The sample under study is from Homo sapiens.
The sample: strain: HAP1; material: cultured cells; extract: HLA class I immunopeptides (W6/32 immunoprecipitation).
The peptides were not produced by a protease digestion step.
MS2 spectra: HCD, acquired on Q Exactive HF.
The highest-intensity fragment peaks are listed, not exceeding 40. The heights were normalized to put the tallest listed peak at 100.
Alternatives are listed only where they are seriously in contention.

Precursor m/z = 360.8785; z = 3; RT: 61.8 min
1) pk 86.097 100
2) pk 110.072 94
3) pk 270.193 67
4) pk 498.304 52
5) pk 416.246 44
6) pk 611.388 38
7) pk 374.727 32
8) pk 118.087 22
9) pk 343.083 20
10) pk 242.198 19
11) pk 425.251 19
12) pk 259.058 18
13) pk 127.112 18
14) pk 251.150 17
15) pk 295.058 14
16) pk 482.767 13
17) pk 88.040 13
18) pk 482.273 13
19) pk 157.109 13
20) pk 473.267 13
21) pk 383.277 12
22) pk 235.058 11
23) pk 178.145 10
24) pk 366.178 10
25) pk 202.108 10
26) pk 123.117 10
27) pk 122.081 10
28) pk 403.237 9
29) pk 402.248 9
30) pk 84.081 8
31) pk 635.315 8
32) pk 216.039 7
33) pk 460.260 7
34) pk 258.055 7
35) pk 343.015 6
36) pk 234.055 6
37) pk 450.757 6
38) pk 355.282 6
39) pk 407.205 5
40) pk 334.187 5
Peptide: RLIDLHTNV 0.99
Mods: none; Molecular formula: C47H81N15O14; Theoretical neutral mass: 1079.6087 Da; Intensity explained: 71%; Cleavages seen: 7 of 8; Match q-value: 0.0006; Protein match: Sec1 family domain-containing protein 1 (SCFD1, Q8WVM8); Neutral mass: 1079.614 Da; Residues whose order the peaks leave open: R1-L2
Identified fragments: 86.10 L/I immonium; 88.04 D immonium; 110.07 H immonium; 118.09 y1; 242.20 a2; 251.15 LH internal; 270.19 b2; 355.28 a3; 366.18 DLH internal; 374.73 b6(2+); 383.28 b3; 416.25 b7-H2O(2+); 425.25 b7(2+); 473.27 b8-H2O(2+); 482.27 b8(2+); 498.30 b4; 611.39 b5